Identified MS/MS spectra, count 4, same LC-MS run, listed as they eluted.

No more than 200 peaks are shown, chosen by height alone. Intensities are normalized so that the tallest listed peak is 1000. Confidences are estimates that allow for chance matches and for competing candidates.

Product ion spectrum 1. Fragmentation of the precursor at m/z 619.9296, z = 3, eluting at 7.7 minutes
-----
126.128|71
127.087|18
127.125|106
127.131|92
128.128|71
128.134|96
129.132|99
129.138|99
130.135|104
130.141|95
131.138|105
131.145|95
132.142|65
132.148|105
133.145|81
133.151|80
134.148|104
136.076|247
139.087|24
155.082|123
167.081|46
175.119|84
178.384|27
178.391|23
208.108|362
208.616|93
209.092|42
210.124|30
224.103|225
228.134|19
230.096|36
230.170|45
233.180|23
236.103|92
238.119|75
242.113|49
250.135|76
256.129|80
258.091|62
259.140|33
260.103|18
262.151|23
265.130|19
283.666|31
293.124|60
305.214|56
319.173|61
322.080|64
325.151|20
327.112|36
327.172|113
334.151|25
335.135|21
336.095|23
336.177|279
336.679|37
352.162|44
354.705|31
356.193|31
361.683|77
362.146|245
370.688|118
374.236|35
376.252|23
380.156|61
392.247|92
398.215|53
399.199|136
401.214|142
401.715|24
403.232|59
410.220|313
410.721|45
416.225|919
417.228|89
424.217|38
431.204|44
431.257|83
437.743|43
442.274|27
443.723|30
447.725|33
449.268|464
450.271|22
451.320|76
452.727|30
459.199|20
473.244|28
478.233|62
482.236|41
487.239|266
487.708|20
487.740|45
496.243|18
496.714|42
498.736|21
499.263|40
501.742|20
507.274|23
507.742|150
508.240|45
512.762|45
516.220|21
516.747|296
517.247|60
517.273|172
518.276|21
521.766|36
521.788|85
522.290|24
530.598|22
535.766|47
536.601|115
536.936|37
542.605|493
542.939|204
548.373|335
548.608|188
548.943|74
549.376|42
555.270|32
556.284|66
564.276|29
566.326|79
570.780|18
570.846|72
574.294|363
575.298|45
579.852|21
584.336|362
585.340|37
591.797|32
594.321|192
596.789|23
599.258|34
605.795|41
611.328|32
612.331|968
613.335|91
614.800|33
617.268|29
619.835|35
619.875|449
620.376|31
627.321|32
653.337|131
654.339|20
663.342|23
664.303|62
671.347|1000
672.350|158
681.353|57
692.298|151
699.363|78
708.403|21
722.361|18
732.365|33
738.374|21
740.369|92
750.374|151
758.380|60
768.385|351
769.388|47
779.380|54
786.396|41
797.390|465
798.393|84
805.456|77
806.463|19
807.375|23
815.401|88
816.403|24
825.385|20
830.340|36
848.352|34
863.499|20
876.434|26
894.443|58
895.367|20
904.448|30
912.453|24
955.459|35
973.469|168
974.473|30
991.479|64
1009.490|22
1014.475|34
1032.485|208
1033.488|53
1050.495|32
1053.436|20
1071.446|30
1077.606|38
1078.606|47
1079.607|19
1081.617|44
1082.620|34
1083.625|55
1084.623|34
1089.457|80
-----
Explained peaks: 671.347 = y7+ | 612.331 = b3+ | 416.225 = y4+ | 797.390 = y9-H3PO4+ | 449.268 = b2+ | 574.294 = y6+ | 584.336 = a3+ | 768.385 = b5-H3PO4+ | 336.177 = y7++ | 136.076 = imm Y | 224.103 = internal PGS-H2O | 594.321 = b3-H2O+ | 517.273 = y5+ | 672.350 = y7+ iso1 | 399.199 = y4-NH3+ | 653.337 = y7-H2O+ | 155.082 = internal PG | 370.688 = y8-H3PO4++ | 327.172 = y7-H2O++ | 127.125 = tag reporter | 132.148 = tag reporter | 131.138 = tag reporter | 130.135 = tag reporter | 134.148 = tag reporter | 129.138 = tag reporter | 129.132 = tag reporter | 128.134 = tag reporter | 131.145 = tag reporter | 130.141 = tag reporter | 208.616 = y4++ | 392.247 = b1+ | 740.369 = y8-H3PO4+ | 127.131 = tag reporter | 613.335 = b3+ iso1 | 417.228 = y4+ iso1 | 175.119 = y1+ | 798.393 = y9-H3PO4+ iso1 | 431.257 = b2-H2O+ | 133.145 = tag reporter | 256.129 = internal PGT | 133.151 = tag reporter | 1089.457 = b8-H3PO4+ | 699.363 = b4+ | 250.135 = y5-H2O++ | 238.119 = internal PGT-H2O | 128.128 = tag reporter | 126.128 = tag reporter | 556.284 = y6-H2O+ | 132.142 = tag reporter | 322.080 = internal S(ph)PG | 319.173 = y3+ | 894.443 = y10-H3PO4+ | 681.353 = b4-H2O+ | 305.214 = tag ion | 398.215 = y4-H2O+ | 242.113 = internal PGS | 769.388 = b5-H3PO4+ iso1 | 575.298 = y6+ iso1 | 496.714 = y10++ | 499.263 = y5-H2O+ | 585.340 = a3+ iso1 | 336.679 = y7++ iso1 | 848.352 = b5-H2O+ | 259.140 = y5++ | 447.725 = y10-H3PO4++ | 262.151 = y2+ | 450.271 = b2+ iso1 | 518.276 = y5+ iso1 | 487.708 = y10-H2O++ | 895.367 = y9+ | 654.339 = y7-H2O+ iso1 | 127.087 = internal PG-CO
Call: (tmtpro)-SGYSS(ph)PGS(ph)PGTPGSR 0.95
Precursor error: +0.1 ppm
Observed mass: 1856.767 Da

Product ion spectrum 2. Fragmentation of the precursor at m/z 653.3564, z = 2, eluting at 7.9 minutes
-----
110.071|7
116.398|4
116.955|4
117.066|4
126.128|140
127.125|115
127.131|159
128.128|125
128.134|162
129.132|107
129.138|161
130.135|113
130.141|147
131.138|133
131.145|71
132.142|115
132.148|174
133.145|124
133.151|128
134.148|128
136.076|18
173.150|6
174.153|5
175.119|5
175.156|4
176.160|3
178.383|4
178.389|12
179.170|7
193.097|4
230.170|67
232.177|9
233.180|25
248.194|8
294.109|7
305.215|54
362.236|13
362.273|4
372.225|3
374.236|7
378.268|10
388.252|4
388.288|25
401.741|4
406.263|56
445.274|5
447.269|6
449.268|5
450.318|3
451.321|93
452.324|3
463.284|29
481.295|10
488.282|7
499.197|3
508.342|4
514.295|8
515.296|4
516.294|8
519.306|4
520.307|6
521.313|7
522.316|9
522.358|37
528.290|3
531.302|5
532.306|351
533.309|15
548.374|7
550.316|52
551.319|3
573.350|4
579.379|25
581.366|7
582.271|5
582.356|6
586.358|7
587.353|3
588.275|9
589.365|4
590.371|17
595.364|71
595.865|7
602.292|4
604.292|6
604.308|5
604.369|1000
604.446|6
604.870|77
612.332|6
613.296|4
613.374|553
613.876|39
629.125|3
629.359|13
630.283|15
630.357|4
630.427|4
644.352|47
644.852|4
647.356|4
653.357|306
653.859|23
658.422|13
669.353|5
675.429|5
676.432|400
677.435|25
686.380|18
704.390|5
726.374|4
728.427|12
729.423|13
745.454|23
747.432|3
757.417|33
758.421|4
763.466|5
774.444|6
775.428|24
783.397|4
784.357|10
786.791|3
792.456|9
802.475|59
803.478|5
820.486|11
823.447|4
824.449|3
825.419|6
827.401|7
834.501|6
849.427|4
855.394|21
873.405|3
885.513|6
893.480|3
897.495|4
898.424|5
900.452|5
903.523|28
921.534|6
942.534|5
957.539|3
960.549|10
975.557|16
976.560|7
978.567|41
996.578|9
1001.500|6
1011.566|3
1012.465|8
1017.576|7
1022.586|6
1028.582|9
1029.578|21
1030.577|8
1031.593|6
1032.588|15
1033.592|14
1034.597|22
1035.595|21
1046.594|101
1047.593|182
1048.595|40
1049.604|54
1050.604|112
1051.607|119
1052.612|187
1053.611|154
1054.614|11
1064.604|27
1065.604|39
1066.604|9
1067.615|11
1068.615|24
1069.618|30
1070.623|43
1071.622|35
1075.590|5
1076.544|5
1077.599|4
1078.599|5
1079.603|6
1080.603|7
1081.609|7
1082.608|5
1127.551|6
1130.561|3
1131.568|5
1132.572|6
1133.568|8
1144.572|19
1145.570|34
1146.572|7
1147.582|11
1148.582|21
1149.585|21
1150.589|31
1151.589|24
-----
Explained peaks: 604.369 = prec-H3PO4++ | 676.432 = y4+ | 532.306 = b3-H3PO4+ | 653.357 = prec++ | 132.148 = tag reporter | 128.134 = tag reporter | 129.138 = tag reporter | 127.131 = tag reporter | 130.141 = tag reporter | 126.128 = tag reporter | 131.138 = tag reporter | 133.151 = tag reporter | 134.148 = tag reporter | 128.128 = tag reporter | 133.145 = tag reporter | 132.142 = tag reporter | 127.125 = tag reporter | 130.135 = tag reporter | 129.132 = tag reporter | 451.321 = y1+ | 604.870 = prec-H3PO4++ iso1 | 131.145 = tag reporter | 802.475 = y6-H3PO4+ | 406.263 = b1+ | 305.215 = tag ion | 644.352 = prec-H2O++ | 522.358 = y2+ | 757.417 = b6-H3PO4+ | 463.284 = b2+ | 677.435 = y4+ iso1 | 579.379 = y3+ | 745.454 = y5-H3PO4+ | 653.859 = prec++ iso1 | 855.394 = b6+ | 686.380 = b5-H3PO4+ | 630.283 = b3+ | 533.309 = b3-H3PO4+ iso1 | 629.359 = b4-H3PO4+ | 658.422 = y4-H2O+ | 378.268 = a1+ | 784.357 = b5+ | 827.401 = a6+ | 825.419 = y5-H2O+ | 803.478 = y6-H3PO4+ iso1 | 900.452 = y6+ | 445.274 = b2-H2O+ | 401.741 = y6-H3PO4++ | 644.852 = prec-H2O++ iso1 | 630.357 = b4-H3PO4+ iso1 | 602.292 = a3+ | 758.421 = b6-H3PO4+ iso1 | 452.324 = y1+ iso1
Call: (tmtpro)-TGS(ph)PGAK(tmtpro) 0.99
Precursor error: -0.3 ppm
Observed mass: 1304.698 Da

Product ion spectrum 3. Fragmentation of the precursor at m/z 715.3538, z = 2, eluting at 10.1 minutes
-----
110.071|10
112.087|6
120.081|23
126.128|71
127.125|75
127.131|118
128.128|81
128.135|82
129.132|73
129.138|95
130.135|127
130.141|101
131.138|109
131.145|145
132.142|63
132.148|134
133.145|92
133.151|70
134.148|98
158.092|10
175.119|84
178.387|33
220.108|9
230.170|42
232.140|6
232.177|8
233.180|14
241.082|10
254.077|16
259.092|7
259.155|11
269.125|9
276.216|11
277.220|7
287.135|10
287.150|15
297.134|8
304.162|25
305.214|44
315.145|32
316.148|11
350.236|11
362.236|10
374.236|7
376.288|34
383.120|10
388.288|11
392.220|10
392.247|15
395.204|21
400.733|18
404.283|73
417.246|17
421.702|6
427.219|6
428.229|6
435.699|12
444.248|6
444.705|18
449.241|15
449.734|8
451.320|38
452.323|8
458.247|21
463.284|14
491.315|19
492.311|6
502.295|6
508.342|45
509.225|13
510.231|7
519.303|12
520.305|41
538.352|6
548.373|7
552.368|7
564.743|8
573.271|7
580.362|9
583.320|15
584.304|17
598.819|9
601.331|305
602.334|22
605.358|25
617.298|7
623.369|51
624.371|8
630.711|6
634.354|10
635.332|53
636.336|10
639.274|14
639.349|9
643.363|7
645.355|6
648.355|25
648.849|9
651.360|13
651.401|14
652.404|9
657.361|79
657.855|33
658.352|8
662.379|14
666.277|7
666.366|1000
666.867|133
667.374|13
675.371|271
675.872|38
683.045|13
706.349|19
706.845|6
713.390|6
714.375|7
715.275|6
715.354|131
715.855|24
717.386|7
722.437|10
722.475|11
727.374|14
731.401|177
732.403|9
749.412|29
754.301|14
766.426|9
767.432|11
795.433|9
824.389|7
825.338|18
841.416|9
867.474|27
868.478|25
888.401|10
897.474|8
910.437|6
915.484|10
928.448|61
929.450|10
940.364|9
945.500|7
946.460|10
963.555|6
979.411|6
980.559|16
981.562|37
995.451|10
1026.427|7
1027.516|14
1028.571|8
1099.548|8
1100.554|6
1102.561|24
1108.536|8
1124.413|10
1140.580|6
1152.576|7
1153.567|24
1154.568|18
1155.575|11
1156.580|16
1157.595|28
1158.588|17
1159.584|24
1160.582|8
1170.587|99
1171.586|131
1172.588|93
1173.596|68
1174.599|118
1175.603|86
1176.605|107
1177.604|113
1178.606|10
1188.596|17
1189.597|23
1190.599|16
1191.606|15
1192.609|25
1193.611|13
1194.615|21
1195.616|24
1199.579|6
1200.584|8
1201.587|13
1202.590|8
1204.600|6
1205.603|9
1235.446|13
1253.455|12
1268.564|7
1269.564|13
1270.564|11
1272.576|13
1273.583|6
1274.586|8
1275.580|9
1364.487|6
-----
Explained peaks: 666.366 = prec-H3PO4++ | 601.331 = y5+ | 731.401 = b5-H3PO4+ | 131.145 = tag reporter | 132.148 = tag reporter | 666.867 = prec-H3PO4++ iso1 | 715.354 = prec++ | 130.135 = tag reporter | 127.131 = tag reporter | 131.138 = tag reporter | 130.141 = tag reporter | 134.148 = tag reporter | 129.138 = tag reporter | 133.145 = tag reporter | 175.119 = y1+ | 128.135 = tag reporter | 128.128 = tag reporter | 127.125 = tag reporter | 404.283 = b1+ | 129.132 = tag reporter | 126.128 = tag reporter | 133.151 = tag reporter | 132.142 = tag reporter | 928.448 = y9-H3PO4+ | 305.214 = tag ion | 376.288 = a1+ | 605.358 = b3+ | 304.162 = y2+ | 715.855 = prec++ iso1 | 602.334 = y5+ iso1 | 491.315 = b2+ | 706.349 = prec-H2O++ | 584.304 = y5-NH3+ | 417.246 = y3+ | 583.320 = y5-H2O+ | 727.374 = y7-H3PO4+ | 662.379 = b4+ | 667.374 = prec-H3PO4++ iso2 | 287.135 = y2-NH3+ | 995.451 = b7-H2O+ | 158.092 = y1-NH3+ | 915.484 = b7-H3PO4+ | 929.450 = y9-H3PO4+ iso1 | 841.416 = y8-H3PO4+ | 732.403 = b5-H3PO4+ iso1 | 1108.536 = b8-H2O+ | 1028.571 = b8-H3PO4+ | 1026.427 = y9+ | 645.355 = b4-NH3+ | 492.311 = b2+ iso1 | 112.087 = imm R-NH3 | 706.845 = prec-H2O++ iso1 | 427.219 = internal PSLE
Call: (tmtpro)-VSNGS(ph)PSLER 0.99
Precursor error: -0.3 ppm
Observed mass: 1428.693 Da

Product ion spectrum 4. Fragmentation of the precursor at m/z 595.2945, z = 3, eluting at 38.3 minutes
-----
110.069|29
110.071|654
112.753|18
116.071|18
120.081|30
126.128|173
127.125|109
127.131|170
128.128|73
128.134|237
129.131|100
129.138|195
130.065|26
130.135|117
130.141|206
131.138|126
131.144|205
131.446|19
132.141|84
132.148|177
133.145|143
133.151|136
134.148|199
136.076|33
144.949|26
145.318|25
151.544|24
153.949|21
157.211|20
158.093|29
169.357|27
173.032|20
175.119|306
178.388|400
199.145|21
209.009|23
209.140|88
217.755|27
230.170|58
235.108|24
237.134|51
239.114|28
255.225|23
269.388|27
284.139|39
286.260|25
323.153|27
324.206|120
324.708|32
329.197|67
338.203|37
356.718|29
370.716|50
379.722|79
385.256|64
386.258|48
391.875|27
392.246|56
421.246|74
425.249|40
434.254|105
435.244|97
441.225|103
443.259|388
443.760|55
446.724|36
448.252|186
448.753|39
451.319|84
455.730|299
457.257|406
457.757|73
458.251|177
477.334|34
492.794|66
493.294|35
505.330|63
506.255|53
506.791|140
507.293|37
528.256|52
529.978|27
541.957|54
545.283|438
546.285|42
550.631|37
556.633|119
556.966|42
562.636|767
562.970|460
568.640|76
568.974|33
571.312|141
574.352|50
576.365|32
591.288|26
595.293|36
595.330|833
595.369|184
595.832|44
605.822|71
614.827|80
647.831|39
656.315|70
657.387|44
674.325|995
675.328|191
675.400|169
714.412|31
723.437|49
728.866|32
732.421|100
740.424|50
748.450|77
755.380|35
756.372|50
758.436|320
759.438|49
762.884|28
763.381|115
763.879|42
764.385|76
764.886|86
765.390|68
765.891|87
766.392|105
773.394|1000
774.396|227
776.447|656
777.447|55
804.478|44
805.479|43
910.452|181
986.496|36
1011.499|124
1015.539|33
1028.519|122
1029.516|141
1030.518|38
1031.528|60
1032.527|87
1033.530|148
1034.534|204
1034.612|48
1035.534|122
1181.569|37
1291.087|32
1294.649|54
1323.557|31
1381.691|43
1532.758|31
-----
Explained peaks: 674.325 = y5+ | 562.636 = prec-H3PO4+++ | 776.447 = b5-H3PO4+ | 110.071 = imm H | 562.970 = prec-H3PO4+++ iso1 | 545.283 = y4+ | 457.257 = b6-H3PO4++ | 175.119 = y1+ | 455.730 = y7++ | 128.134 = tag reporter | 130.141 = tag reporter | 131.144 = tag reporter | 134.148 = tag reporter | 129.138 = tag reporter | 675.328 = y5+ iso1 | 910.452 = y7+ | 132.148 = tag reporter | 458.251 = y3+ | 126.128 = tag reporter | 127.131 = tag reporter | 675.400 = b4-H3PO4+ | 133.145 = tag reporter | 571.312 = b8-H3PO4++ | 506.791 = b7-H3PO4++ | 133.151 = tag reporter | 131.138 = tag reporter | 130.135 = tag reporter | 127.125 = tag reporter | 441.225 = y3-NH3+ | 129.131 = tag reporter | 209.140 = internal HV-CO | 132.141 = tag reporter | 614.827 = b9-H3PO4++ | 457.757 = b6-H3PO4++ iso1 | 128.128 = tag reporter | 656.315 = y5-H2O+ | 505.330 = b2+ | 392.246 = b1+ | 777.447 = b5-H3PO4+ iso1 | 1294.649 = y11-H3PO4+ | 528.256 = y4-NH3+ | 237.134 = internal HV | 756.372 = y6-NH3+ | 574.352 = b3-H3PO4+ | 546.285 = y4+ iso1 | 647.831 = y11-H3PO4++ | 284.139 = internal PW | 1181.569 = y10-H3PO4+ | 507.293 = b7-H3PO4++ iso1 | 446.724 = y7-H2O++ | 595.293 = prec+++ | 477.334 = a2+ | 158.093 = y1-NH3+ | 239.114 = internal TH | 591.288 = y10-H3PO4++
Call: (tmtpro)-SLS(ph)TTHVESPWR 0.90 / (tmtpro)-SLST(ph)THVESPWR 0.10
Positional isomers that this scan does not fully resolve.
Precursor error: -0.6 ppm
Observed mass: 1782.862 Da

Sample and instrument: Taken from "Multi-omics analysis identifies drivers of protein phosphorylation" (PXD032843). Sample species: Mus musculus. The study asks which genetic factors drive protein phosphorylation across genetically diverse mice. Heart, kidney and liver from one male and one female mouse of each of 58 Collaborative Cross strains were profiled for proteins, phosphopeptides and transcripts. Phosphorylation QTL were mapped and mediation analysis identified kinases and other regulators. Each run is a TMT multiplex of many mice. Sample details: strain: Collaborative Cross strains (mixed in multiplex); material: kidney; treatment: fasted 6 hours; extract: Fe-NTA phosphopeptide enrichment; multiplexed samples: male and female mice of 58 Collaborative Cross strains plus pooled reference. Digestion of the proteins employed trypsin. Fragmentation | HCD.